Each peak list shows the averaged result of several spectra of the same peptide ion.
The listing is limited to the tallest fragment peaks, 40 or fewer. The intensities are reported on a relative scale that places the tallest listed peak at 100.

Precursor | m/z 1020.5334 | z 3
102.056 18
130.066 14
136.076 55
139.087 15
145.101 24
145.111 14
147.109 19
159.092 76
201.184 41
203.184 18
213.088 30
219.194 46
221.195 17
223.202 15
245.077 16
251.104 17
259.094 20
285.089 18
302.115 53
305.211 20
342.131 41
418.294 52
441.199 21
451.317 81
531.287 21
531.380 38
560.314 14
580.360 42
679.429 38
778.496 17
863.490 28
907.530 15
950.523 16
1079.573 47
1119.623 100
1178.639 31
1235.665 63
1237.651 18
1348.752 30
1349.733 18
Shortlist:
#1 (+304.21)-LITC(+57.02)ASEVGIWDYQPDEVVEK(+304.21) (near certain)
Mods: an iTRAQ 8-plex tag on the N-terminus, carbamidomethylation on C4 and an iTRAQ 8-plex tag on K21 | Calculated monoisotopic mass: 3058.5783 Da | Share of listed intensity explained: 74% | Backbone bonds with an ion: 14 of 20 | From protein: Glutamate synthase [NADPH] large chain (gltB, P09831) | Protein's organism: Escherichia coli | Order not fixed by the main ion series: T3-A5, W11-Q14, P15-D16
Peak annotations: 1119.623 y7, 451.317 y1, 159.092 W immonium, 1235.665 b9, 136.076 Y immonium, 302.115 WD internal, 418.294 b1, 1079.573 b7, 580.360 y2, 342.131 PDE internal, 679.429 y3, 531.380 b2, 1178.639 b8, 1348.752 b10, 213.088 PD internal, 863.490 b5, 441.199 PDEV internal, 305.211 tag ion, 102.056 E immonium, 778.496 y4, 245.077 DE internal, 950.523 b6, 907.530 y5, 560.314 y7++

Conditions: Organism(s): Escherichia coli. Acquired with HCD fragmentation.